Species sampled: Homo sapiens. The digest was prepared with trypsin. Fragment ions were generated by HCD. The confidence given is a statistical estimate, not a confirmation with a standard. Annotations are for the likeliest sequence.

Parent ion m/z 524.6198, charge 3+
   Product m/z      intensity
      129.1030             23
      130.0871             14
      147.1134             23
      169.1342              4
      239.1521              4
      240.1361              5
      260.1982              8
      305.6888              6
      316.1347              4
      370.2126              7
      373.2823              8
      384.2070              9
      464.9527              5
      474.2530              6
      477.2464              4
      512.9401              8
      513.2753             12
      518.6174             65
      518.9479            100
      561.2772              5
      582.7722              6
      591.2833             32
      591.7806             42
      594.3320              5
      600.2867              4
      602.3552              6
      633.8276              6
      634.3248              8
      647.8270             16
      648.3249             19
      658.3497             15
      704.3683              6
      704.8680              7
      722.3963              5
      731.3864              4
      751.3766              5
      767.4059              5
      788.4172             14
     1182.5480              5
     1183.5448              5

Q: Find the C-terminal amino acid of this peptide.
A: That is lysine (K).

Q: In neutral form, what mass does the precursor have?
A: 1570.838 Da = 3 × (m/z − 1.00728).

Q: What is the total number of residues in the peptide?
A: It has 13 residues.

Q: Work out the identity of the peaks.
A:
precursor-NH3^3+: 518.9479
precursor-H2O^3+: 518.6174
b10-NH3^2+: 591.7806
b10-H2O^2+: 591.2833
y1: 147.1134
y1-H2O: 129.1030
b11-H2O^2+ M+1: 648.3249
b11-H2O^2+: 647.8270
y11^2+: 658.3497
y7: 788.4172
y1-NH3: 130.0871
b6-NH3^2+: 384.2070
y3: 373.2823
y2: 260.1982
b12-H2O^2+ M+1: 704.8680
y5: 602.3552
b12-H2O^2+: 704.3683
b10-NH3 M+1: 1183.5448
b6-NH3: 767.4059
b2-NH3: 240.1361
b10-NH3: 1182.5480
y12^2+: 722.3963
b10^2+: 600.2867
b2-H2O: 239.1521

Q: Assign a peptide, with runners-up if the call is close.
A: QKERLEGENDLLK 99%